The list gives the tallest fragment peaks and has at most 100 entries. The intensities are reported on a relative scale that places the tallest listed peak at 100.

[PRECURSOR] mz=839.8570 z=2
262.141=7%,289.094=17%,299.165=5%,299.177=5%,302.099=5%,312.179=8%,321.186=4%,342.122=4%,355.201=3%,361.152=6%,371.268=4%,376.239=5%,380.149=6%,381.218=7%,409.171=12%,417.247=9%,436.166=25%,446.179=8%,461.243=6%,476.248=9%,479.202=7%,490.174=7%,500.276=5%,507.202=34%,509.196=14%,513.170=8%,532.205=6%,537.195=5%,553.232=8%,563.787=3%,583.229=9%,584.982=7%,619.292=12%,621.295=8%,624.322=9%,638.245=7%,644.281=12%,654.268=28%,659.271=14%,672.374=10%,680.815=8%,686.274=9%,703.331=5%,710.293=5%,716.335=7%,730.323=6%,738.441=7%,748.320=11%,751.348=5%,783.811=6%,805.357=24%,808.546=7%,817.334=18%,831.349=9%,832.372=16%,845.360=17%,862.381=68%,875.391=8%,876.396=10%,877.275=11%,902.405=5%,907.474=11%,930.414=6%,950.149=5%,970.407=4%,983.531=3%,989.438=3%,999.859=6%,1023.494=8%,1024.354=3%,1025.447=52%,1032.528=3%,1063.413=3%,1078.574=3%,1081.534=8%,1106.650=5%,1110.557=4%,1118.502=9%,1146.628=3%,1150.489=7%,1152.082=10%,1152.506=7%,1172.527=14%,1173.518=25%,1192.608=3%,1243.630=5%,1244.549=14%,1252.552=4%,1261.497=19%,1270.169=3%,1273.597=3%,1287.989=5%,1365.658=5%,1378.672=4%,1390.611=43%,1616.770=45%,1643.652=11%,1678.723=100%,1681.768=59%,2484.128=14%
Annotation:
312.179: y2+
619.292: y5+
805.357: y7+
862.381: y8+
1025.447: y9+
1172.527: y10+
1390.611: y12+
289.094: b2+
436.166: b3+
507.202: b4+
654.268: b5+
817.334: b6+
730.323: y6-H2O+
845.360: y8-NH3+
490.174: b4-NH3+
831.349: prec-NH3++
Proposed peptide: C[Carbamidomethyl]QFAFYGGESGYHR
Estimated confidence: 0.99
PTMs: carbamidomethylation on C1 | Molecular formula: C75H99N21O22S | Explained intensity: 32% | Cleavages seen: 8 of 13 | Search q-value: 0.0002 | From protein: Choline transporter-like protein 2 (SLC44A2, Q8IWA5) | Species: Homo sapiens | Measured neutral mass: 1677.699 Da | Order not fixed by the main ion series: C1-Q2, G8-E9, S10-Y12, H13-R14

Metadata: Species of origin: Homo sapiens. The sample was digested using trypsin. Run on timsTOF Pro. Fragment peaks have been charge-reduced to 1+ wherever their charge could be determined.